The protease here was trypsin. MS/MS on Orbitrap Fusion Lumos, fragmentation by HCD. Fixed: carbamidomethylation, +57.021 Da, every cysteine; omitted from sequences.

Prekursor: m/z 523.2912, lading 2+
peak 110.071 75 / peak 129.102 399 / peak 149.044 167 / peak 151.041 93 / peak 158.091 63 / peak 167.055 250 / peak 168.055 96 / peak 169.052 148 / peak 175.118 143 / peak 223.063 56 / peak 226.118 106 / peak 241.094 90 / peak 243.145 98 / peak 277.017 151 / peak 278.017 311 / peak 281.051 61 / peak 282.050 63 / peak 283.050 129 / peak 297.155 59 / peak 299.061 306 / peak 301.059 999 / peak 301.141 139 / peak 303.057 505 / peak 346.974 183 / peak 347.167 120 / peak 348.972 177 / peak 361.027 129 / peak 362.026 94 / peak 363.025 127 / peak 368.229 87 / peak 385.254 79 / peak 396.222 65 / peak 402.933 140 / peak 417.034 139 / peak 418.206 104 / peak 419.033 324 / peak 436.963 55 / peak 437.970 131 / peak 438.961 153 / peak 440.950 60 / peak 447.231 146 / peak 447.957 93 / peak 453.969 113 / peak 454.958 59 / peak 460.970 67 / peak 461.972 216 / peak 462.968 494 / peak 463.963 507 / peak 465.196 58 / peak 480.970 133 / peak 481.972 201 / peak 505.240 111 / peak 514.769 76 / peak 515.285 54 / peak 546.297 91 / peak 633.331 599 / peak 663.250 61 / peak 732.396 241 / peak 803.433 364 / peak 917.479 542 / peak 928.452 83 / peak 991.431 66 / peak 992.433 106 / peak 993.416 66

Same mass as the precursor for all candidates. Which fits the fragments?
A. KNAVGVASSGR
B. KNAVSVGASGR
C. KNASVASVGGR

Option B, KNAVSVGASGR. Matched b and y ion counts: 6 for A, 8 for B and 6 for C.

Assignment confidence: almost certain, 99%
Matched peaks: [(158.091, "y1-NH3"), (175.118, "y1"), (226.118, "b2-NH3"), (243.145, "b2"), (297.155, "b3-NH3"), (396.222, "b4-NH3"), (447.231, "y5"), (514.769, "parent-NH3^2"), (546.297, "y6"), (633.331, "y7"), (732.396, "y8"), (803.433, "y9"), (917.479, "y10")]